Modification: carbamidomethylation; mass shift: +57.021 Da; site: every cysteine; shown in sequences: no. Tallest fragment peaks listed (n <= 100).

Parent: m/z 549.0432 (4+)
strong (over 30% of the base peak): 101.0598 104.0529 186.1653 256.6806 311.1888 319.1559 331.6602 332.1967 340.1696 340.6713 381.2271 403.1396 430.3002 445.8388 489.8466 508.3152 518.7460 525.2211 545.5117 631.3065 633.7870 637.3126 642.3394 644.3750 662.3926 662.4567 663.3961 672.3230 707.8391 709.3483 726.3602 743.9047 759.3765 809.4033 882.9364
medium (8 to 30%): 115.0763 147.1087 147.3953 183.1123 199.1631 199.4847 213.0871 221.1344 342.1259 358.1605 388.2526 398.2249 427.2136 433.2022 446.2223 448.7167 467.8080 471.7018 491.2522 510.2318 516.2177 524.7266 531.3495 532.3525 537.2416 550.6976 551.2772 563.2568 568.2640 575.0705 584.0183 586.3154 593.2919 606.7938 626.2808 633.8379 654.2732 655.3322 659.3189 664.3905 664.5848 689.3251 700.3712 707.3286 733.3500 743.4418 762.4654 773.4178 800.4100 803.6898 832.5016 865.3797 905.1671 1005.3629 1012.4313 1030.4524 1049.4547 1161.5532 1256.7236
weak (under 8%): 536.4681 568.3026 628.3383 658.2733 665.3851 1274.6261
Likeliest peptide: GGFKDTTPDELLSAVMTAVLK - 0.90
Molecular formula: C97H161N23O32S | Share of listed intensity explained: 24% | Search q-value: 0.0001 | From protein: 3-ketoacyl-CoA thiolase, peroxisomal (ACAA1, P09110) | Protein positions: 54-74 | Protein's organism: Homo sapiens | Precursor neutral mass: 2192.144 Da | Order taken from the database: G1-T7, P8-E10, A18-K21
Assignments: Imm-M 104.05 | y14^2 743.90 | b13-18^2 672.32 | y6 662.39 | y7^2 381.23 | y4 430.30 | b14-18^2 707.84 | y6-18 644.38 | int. KDTT 446.22 | int. DEL 358.16 | b7 707.33 | b7-18 689.33 | y12-18 1256.72 | y8 832.50 | y5 531.35 | b10-18 1030.45 | b10^2 524.73 | b11 1161.55 | b10-17^2 516.22 | int. PDE 342.13 | y7-18 743.44 | int. PDELLS 655.33 | b12 1274.63

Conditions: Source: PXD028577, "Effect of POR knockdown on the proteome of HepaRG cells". organism=Homo sapiens. Proteomic effects of CRISPR/Cas9-mediated POR knockdown in the human hepatic cell line HepaRG were studied. Two independent POR knockdown lines were compared with a vector control line using label-free LC-MS/MS, with three biological replicates each. Sample details: strain: HepaRG; material: differentiated HepaRG cells; genotype: vector control. The sample was digested using trypsin. Data were collected on 6550 iFunnel Q-TOF LC/MS.